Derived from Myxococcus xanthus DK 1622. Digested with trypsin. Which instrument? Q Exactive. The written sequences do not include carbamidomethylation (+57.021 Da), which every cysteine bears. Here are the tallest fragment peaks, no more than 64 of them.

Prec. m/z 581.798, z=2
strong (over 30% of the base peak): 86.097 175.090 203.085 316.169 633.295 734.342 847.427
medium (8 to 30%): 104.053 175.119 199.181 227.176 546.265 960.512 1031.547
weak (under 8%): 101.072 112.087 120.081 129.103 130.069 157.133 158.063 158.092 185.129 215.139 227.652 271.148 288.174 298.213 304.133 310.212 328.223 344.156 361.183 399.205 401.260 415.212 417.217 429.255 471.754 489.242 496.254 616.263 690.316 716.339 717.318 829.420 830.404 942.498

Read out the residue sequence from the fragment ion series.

The 2+ precursor ion, m/z 581.798, has neutral mass 1161.581 Da.

In the y series, reading runs from the C-terminus and begins at water plus a proton (19.018):
y1 175.119: +156.101 = R
y? 361.183: +186.064 = tentatively W, or A + D, or E + G, order unknown
y? 489.242: +128.059 = Q
y? 546.265: +57.023 = G
y? 633.295: +87.030 = S
y? 734.342: +101.047 = T
y? 847.427: +113.085 = L/I
y? 960.512: +113.085 = L/I
y? 1031.547: +71.035 = A
Last y ion to MH+: 131.04 = M

b ladder (N-terminus first), start = proton (1.007):
b2 203.085: +202.078 = tentatively A + M, or D + S, or T + T, order unknown
b3 316.169: +113.084 = L/I
b4 429.255: +113.086 = L/I

So far the sequence reads MALLTSGQ[186.064]R, with masses in place of the unread parts. L is written for L/I.

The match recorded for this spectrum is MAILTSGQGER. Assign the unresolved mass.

GE accounts for the 186.064 gap (calc. 186.064).
Its calculated mass is 1161.581 Da, and the precursor gives 1161.581.

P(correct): 0.99
Assigned peaks: y1 = 175.119, y3 = 361.183, y4 = 489.242, y5 = 546.265, y6 = 633.295, y7 = 734.342, y8 = 847.427, y9 = 960.512, y10 = 1031.547, b2 = 203.085, b3 = 316.169, b4 = 429.255, y1-NH3 = 158.092, y3-NH3 = 344.156, y6-NH3 = 616.263, y7-H2O = 716.339, y7-NH3 = 717.318, y8-H2O = 829.420, y8-NH3 = 830.404, y8-H2O++ = 415.212, y9-H2O = 942.498, y9-H2O++ = 471.754, a2 = 175.090, a3 = 288.174, a4 = 401.260, AI-CO internal = 157.133, AI internal = 185.129, IL-CO internal = 199.181, LT internal = 215.139, IL internal = 227.176, AIL internal = 298.213, ILT-H2O internal = 310.212, ILT internal = 328.223, immonium L/I = 86.097, immonium Q = 101.072, immonium M = 104.053, immonium R-NH3 = 112.087